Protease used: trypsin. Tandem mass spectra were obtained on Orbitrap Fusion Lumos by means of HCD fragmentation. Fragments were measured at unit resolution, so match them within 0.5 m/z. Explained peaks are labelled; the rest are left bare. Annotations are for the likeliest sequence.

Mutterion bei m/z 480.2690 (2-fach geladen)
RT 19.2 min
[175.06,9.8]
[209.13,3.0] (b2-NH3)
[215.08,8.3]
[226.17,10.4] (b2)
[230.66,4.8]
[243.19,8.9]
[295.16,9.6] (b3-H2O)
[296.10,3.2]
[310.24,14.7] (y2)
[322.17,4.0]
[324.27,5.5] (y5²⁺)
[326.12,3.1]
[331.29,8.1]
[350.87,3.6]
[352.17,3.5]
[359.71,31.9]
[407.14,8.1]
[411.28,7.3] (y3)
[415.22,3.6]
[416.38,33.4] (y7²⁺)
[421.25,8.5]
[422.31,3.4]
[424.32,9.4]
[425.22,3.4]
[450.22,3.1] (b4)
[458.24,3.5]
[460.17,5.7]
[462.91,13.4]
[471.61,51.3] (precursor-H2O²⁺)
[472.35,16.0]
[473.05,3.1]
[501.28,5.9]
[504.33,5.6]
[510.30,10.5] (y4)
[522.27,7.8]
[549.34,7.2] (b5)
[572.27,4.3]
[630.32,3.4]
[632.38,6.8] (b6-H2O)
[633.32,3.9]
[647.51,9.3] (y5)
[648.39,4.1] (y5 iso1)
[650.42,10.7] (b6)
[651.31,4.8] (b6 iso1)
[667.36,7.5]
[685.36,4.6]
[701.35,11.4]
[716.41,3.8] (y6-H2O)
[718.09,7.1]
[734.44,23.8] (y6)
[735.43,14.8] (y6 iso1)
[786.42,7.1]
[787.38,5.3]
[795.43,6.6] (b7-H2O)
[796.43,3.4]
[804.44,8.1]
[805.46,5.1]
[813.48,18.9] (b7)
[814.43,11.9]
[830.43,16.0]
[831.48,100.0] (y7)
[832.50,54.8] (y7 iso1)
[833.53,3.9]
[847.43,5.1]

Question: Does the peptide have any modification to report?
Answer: No, nothing to report.

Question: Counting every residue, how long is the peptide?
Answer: 8 amino acid residues.

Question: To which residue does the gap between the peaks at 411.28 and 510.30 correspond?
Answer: The spacing of 99.02 matches valine (V), whose residue mass is 99.07.

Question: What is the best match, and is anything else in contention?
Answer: KPSHVTYK [0.99]

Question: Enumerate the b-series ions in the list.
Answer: b2, b4, b5, b6 and b7.

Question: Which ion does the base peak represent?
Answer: Identity of m/z 831.48: y7 - the last 7 residues (PSHVTYK), charge 1+.

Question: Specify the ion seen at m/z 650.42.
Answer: What appears at m/z 650.42 is b6, namely the first 6 residues (KPSHVT), charge 1+.